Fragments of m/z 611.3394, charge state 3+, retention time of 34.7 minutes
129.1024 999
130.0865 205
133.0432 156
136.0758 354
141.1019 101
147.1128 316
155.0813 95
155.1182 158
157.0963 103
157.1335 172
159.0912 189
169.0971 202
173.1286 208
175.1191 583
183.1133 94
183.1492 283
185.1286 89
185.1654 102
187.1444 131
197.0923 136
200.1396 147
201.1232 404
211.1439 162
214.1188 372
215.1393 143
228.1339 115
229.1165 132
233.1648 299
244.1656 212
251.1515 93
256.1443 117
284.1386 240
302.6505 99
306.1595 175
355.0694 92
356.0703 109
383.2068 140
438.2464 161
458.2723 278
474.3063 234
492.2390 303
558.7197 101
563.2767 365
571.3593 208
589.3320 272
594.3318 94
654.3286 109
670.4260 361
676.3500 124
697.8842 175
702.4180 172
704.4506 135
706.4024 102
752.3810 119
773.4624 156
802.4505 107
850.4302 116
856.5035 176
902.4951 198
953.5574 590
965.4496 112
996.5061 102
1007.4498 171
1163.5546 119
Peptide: KATHPPGLQEAIDSLVR (prob. 99%)
Theoretical neutral mass: 1830.9952 Da; Share of listed intensity explained: 18%; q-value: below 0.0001; Protein match: Phosphoacetylglucosamine mutase (A0A068Y8R5); Location: 519-535; Organism: Echinococcus multilocularis
Peak labels: 175.1191 = y1, 183.1133 = b2-NH3, 200.1396 = b2, 438.2464 = b4, 474.3063 = y4, 589.3320 = y5, 697.8842 = y13++, 702.4180 = y6, 773.4624 = y7, 802.4505 = b8, 902.4951 = y8

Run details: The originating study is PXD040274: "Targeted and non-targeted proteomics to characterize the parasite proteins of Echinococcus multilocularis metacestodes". Taxonomy: Echinococcus multilocularis. Recorded for this sample: material: metacestode vesicle tissue; method: nanoLC C18, Q Exactive, data-dependent label-free. Cleavage enzyme: trypsin. Spectra were acquired by HCD fragmentation.